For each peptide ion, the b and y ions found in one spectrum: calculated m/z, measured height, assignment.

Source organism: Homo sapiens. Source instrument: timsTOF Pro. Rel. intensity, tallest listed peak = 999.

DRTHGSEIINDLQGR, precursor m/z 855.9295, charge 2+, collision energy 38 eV
{232.14, 999} (y2)
{473.28, 673} (y4)
{510.24, 622} (b4)
{588.31, 571} (y5)
{783.34, 112} (b7)
{928.52, 530} (y8)
{1009.51, 285} (b9)
{1057.56, 245} (y9)
{1238.58, 204} (b11)
{1536.74, 102} (b14)

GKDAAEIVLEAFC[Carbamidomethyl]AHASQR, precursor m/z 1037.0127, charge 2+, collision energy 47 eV
{390.21, 999} (y3)
{598.31, 372} (y5)
{784.42, 779} (b8)
{897.50, 390} (b9)
{1026.55, 965} (b10)
{1047.48, 525} (y9)

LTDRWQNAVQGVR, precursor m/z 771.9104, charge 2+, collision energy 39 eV
{331.21, 999} (y3)
{486.27, 540} (b4)
{558.34, 342} (y5)
{629.37, 522} (y6)
{672.35, 207} (b5)
{743.42, 711} (y7)
{800.40, 459} (b6)
{871.47, 252} (y8)
{914.45, 207} (b7)
{985.48, 234} (b8)
{1057.55, 378} (y9)
{1084.55, 324} (b9)
{1368.70, 738} (b12)

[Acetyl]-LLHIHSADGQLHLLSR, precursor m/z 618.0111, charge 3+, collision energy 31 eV
{262.15, 279} (y2)
{269.19, 250} (b2)
{313.19, 581} (y5++)
{375.24, 488} (y3)
{406.24, 773} (b3)
{433.76, 546} (y7++)
{462.27, 320} (y8++)
{465.25, 523} (b8++)
{488.32, 999} (y4)
{519.33, 482} (b4)
{555.31, 354} (y10++)
{557.79, 418} (b10++)
{598.82, 558} (y11++)
{625.38, 430} (y5)
{656.39, 354} (b5)
{667.35, 900} (y12++)
{723.89, 523} (y13++)
{738.46, 500} (y6)
{739.40, 314} (b13++)
{743.42, 343} (b6)
{792.42, 430} (y14++)
{814.46, 290} (b7)
{848.97, 314} (y15++)
{923.54, 157} (y8)
{929.48, 232} (b8)
{986.51, 354} (b9)
{1038.57, 250} (y9)
{1109.61, 279} (y10)
{1114.56, 279} (b10)
{1196.64, 290} (y11)

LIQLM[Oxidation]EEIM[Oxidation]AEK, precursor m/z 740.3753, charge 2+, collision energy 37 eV
{227.18, 579} (b2)
{347.19, 715} (y3)
{355.23, 683} (b3)
{468.32, 284} (b4)
{494.23, 999} (y4)
{607.31, 610} (y5)
{615.35, 631} (b5)
{736.35, 463} (y6)
{865.40, 747} (y7)
{986.52, 379} (b8)
{1012.43, 210} (y8)
{1125.52, 273} (y9)
{1253.58, 105} (y10)

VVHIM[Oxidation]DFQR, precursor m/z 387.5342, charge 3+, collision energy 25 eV
{303.18, 560} (y2)
{336.20, 477} (b3)
{413.20, 371} (y6++)
{449.29, 356} (b4)
{450.25, 999} (y3)
{481.73, 348} (y7++)
{531.26, 999} (y8++)
{565.27, 939} (y4)
{711.35, 265} (b6)
{712.31, 628} (y5)
{825.39, 583} (y6)

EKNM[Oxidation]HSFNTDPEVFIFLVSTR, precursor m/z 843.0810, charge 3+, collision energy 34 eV
{276.17, 358} (y2)
{363.20, 459} (y3)
{462.27, 672} (y4)
{502.72, 302} (b8++)
{519.22, 440} (b4)
{553.24, 308} (b9++)
{575.35, 836} (y5)
{610.75, 999} (b10++)
{654.37, 729} (y11++)
{656.28, 390} (b5)
{659.28, 396} (b11++)
{722.42, 691} (y6)
{723.80, 459} (b12++)
{773.34, 346} (b13++)
{835.50, 302} (y7)
{846.87, 961} (b14++)
{890.38, 371} (b7)
{903.41, 270} (b15++)
{936.48, 333} (y16++)
{976.95, 377} (b16++)
{982.57, 741} (y8)
{1033.49, 371} (b17++)
{1081.64, 207} (y9)
{1126.54, 320} (b19++)
{1135.55, 245} (y19++)
{1220.50, 270} (b10)
{1307.74, 132} (y11)
{1422.76, 364} (y12)
{1446.60, 157} (b12)
{1545.66, 157} (b13)

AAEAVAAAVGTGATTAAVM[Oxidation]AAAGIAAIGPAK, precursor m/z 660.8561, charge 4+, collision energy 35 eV
{272.12, 259} (b3)
{315.20, 363} (y3)
{343.16, 454} (b4)
{372.22, 894} (y4)
{442.23, 342} (b5)
{485.31, 468} (y5)
{513.27, 538} (b6)
{556.35, 398} (y6)
{579.32, 328} (y13++)
{584.30, 999} (b7)
{627.38, 559} (y7)
{655.34, 321} (b8)
{740.47, 370} (y8)
{754.41, 398} (b9)
{797.49, 363} (y9)
{811.43, 398} (b10)
{836.46, 265} (y19++)
{868.53, 524} (y10)
{912.48, 77} (b11)
{939.56, 70} (y11)
{1010.60, 238} (y12)
{1157.63, 70} (y13)
{1327.74, 161} (y15)

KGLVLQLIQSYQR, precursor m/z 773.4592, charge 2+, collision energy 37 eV
{299.21, 445} (b3)
{303.18, 999} (y2)
{398.28, 934} (b4)
{466.24, 478} (y3)
{511.36, 695} (b5)
{553.27, 912} (y4)
{639.42, 630} (b6)
{681.33, 239} (y5)
{752.50, 879} (b7)
{794.42, 565} (y6)
{865.59, 326} (b8)
{907.50, 510} (y7)
{1035.56, 966} (y8)
{1148.64, 684} (y9)
{1247.71, 380} (y10)
{1417.82, 119} (y12)

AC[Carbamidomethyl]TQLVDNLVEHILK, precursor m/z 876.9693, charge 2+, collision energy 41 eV
{232.08, 561} (b2)
{260.20, 883} (y2)
{333.12, 425} (b3)
{373.28, 264} (y3)
{461.18, 470} (b4)
{510.34, 548} (y4)
{574.27, 528} (b5)
{639.38, 999} (y5)
{673.33, 342} (b6)
{738.45, 303} (y6)
{788.36, 432} (b7)
{851.53, 354} (y7)
{902.40, 387} (b8)
{965.58, 387} (y8)
{1015.49, 64} (b9)
{1080.60, 554} (y9)
{1114.56, 161} (b10)
{1179.67, 509} (y10)
{1243.60, 342} (b11)
{1292.76, 290} (y11)
{1380.66, 77} (b12)
{1420.82, 64} (y12)
{1606.83, 155} (b14)

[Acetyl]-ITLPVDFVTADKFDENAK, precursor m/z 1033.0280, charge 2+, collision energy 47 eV
{257.15, 999} (b2)
{332.19, 532} (y3)
{370.23, 295} (b3)
{461.24, 165} (y4)
{467.29, 388} (b4)
{576.26, 424} (y5)
{681.38, 388} (b6)
{723.33, 323} (y6)
{828.45, 194} (b7)
{851.43, 395} (y7)
{966.45, 288} (y8)
{1028.57, 259} (b9)
{1037.49, 367} (y9)
{1138.54, 79} (y10)
{1214.63, 288} (b11)
{1237.61, 79} (y11)
{1384.67, 158} (y12)
{1695.82, 86} (y15)